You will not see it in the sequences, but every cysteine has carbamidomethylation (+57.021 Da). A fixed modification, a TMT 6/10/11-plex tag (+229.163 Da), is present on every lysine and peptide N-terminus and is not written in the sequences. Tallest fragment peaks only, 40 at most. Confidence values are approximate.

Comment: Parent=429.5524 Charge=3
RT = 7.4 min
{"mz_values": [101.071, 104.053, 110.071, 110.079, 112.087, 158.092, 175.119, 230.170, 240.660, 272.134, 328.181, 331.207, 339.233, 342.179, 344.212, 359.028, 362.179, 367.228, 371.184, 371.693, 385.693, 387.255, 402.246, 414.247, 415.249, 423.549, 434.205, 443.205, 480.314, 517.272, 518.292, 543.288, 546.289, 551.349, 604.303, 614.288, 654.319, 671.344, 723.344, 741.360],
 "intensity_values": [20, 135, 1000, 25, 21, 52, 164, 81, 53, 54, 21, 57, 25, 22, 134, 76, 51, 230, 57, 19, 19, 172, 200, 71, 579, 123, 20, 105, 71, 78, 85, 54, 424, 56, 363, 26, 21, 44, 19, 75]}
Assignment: NAMHSDLNR [very strong, 99%]
Formula: C49[13C]4H88N17[15N]O17S; Monoisotopic mass: 1285.6400 Da; Share of listed intensity explained: 82%; Residues whose order the peaks leave open: L7-N8
Identified fragments:
104.053 M immonium
110.071 H immonium
112.087 R-NH3 immonium
158.092 y1-NH3
175.119 y1
230.170 whole tag
272.134 y2-NH3
342.179 b4(2+)
344.212 b1
362.179 y6-H2O(2+)
371.184 y6(2+)
385.693 b5(2+)
387.255 a2
402.246 y3
415.249 b2
423.549 p-H2O(3+)
434.205 b6-H2O(2+)
443.205 b6(2+)
517.272 y4
518.292 a3
546.289 b3
604.303 y5
723.344 y6-H2O
741.360 y6

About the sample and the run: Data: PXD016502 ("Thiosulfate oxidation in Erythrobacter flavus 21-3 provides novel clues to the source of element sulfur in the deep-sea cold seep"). Source species: Qipengyuania flava. Recorded for this sample: strain: 21-3; genome: CP032228; material: cells; genotype: wild type; medium: 2216E marine broth in artificial seawater. The sample was digested using trypsin. Instrument: Q Exactive Plus (fragmentation by HCD).